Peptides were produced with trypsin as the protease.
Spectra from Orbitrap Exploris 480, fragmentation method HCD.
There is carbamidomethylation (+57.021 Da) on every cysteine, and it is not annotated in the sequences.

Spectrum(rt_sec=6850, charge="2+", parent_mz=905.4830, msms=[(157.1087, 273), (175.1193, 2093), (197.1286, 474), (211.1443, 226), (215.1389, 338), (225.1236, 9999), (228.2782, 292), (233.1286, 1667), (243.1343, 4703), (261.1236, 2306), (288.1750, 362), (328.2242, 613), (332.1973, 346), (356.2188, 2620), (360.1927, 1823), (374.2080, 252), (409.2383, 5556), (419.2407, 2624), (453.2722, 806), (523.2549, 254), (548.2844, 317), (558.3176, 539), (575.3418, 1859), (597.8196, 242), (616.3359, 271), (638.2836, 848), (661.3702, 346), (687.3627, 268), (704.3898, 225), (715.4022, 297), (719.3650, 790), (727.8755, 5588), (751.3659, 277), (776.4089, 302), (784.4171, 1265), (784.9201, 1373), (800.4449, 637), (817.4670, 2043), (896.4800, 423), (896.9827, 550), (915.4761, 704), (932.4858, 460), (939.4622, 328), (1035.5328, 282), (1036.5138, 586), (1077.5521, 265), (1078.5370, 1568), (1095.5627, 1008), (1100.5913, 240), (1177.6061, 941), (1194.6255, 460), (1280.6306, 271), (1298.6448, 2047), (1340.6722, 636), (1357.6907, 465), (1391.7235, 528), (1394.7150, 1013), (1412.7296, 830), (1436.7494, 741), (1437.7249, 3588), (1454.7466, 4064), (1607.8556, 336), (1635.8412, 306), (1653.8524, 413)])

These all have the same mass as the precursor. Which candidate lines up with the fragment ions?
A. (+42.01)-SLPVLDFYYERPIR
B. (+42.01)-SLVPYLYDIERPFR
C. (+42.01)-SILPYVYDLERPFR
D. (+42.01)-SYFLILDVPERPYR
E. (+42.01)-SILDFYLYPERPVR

Choose C, (+42.01)-SILPYVYDLERPFR. Matched ions (b and y): 4 for A, 13 for B, 20 for C, 2 for D and 7 for E.

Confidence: 99%
Peak assignments:
- 175.12: y1 +R
- 419.24: y3 +PF
- 575.34: y4 +R
- 704.39: y5 +E
- 817.47: y6 +L
- 1095.56: y8 +YD
- 548.28: y8^2
- 1194.63: y9 +V
- 597.82: y9^2
- 1357.69: y10 +Y
- 1454.75: y11 +P
- 727.88: y11^2
- 784.42: y12^2 +L
- 243.13: b2 +(+42.01)-SI
- 356.22: b3 +L
- 453.27: b4 +P
- 616.34: b5 +Y
- 715.40: b6 +V
- 1391.72: b11
- 1635.84: b13 +PF
- 157.11: y1-18
- 558.32: y4-17
- 687.36: y5-17
- 800.44: y6-17
- 915.48: y7-17
- 1077.55: y8-18
- 1078.54: y8-17
- 1177.61: y9-17
- 1340.67: y10-17
- 1437.72: y11-17
- 719.37: y11-17^2
- 225.12: b2-18
- 215.14: a2
- 328.22: a3
- 1607.86: a13
- 896.48: precursor-18^2
- 211.14: LP internal
- 233.13: PY-28 internal
- 261.12: PY internal
- 360.19: PYV internal
- 374.21: LPY internal
- 523.25: PYVY internal
- 638.28: PYVYD internal
- 751.37: PYVYDL internal
- 784.92: y12^2 iso1
- 896.98: precursor-18^2 iso1